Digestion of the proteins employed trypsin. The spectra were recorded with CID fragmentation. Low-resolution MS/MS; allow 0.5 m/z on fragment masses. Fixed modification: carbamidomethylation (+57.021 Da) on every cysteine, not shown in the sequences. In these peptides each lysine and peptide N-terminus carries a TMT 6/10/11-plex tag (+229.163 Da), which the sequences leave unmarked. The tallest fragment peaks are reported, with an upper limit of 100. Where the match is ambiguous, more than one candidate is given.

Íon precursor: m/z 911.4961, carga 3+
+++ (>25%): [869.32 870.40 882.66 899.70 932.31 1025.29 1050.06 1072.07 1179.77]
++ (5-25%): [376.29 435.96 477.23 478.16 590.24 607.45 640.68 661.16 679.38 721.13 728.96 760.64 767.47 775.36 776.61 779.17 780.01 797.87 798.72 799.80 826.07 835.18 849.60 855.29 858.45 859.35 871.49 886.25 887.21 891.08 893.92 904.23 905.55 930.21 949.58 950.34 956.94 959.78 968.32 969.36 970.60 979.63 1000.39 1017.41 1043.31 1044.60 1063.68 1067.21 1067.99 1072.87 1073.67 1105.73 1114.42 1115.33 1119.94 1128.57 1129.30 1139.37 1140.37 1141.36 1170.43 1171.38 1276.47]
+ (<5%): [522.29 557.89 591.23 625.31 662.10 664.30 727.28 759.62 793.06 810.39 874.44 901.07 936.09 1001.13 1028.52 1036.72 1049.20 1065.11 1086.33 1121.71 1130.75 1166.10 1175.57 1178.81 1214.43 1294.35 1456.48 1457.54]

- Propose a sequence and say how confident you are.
  LCCPVALAQDVTGTLENALTK
ID confidence: very high, 99%

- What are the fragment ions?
  y1 (376.29) | y2 (477.23) | y2 isotope (478.16) | y3 (590.24) | y3 isotope (591.23) | y4 (661.16) | y4 isotope (662.10) | b10++ or y11-H2O++ (679.38) | b11++ (728.96) | y5 (775.36) | b14-H2O++ (849.60) | b14++ (858.45) | b5 (859.35) | y6 (904.23) | prec-H2O+++ (905.55) | b6 (930.21) | b16++ (979.63) | y7 (1017.41) | b7 (1043.31) | b18++ (1072.07) | b8 (1114.42) | b8 isotope (1115.33) | b19++ (1128.57) | y9 (1175.57)

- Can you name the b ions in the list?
  b5, b6, b7, b8, b11, b14, b16, b18 and b19.

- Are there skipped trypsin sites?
  Zero.

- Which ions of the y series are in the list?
  y1, y2, y3, y4, y5, y6, y7 and y9.